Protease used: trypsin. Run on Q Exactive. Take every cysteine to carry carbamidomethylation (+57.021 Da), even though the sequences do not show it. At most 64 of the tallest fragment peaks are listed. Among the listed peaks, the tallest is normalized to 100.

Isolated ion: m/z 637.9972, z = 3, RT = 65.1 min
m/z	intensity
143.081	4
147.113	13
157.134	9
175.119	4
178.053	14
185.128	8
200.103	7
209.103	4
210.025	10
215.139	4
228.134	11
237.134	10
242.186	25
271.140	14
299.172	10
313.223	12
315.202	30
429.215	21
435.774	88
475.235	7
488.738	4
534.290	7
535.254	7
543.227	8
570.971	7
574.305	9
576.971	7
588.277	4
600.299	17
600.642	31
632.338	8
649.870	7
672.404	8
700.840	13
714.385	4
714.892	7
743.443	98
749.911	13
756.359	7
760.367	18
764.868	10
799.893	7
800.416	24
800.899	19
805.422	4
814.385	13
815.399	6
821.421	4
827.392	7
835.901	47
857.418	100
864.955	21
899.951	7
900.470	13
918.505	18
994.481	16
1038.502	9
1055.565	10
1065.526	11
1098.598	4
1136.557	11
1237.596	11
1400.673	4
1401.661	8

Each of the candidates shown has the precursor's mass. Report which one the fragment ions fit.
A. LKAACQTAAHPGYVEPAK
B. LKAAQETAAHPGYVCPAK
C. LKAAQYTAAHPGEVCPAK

C, peptide LKAAQYTAAHPGEVCPAK.

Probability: 99%
Labelled peaks:
143.081,int. AA
147.113,y1+
200.103,int. AQ
209.103,int. AH
242.186,b2+
271.140,int. AAQ
313.223,b3+
315.202,y3+
429.215,y8++
475.235,y4+
488.738,y9-H2O++
543.227,int. PGEVC
574.305,y5+
600.299,y17+++
700.840,y13++
756.359,y14-NH3++
760.367,y7+
764.868,y14++
827.392,y16-NH3++
835.901,y16++
857.418,y8+
899.951,y17++
918.505,b9+
994.481,y9+
1055.565,b10+
1065.526,y10+
1136.557,y11+
1237.596,y12+
1400.673,y13+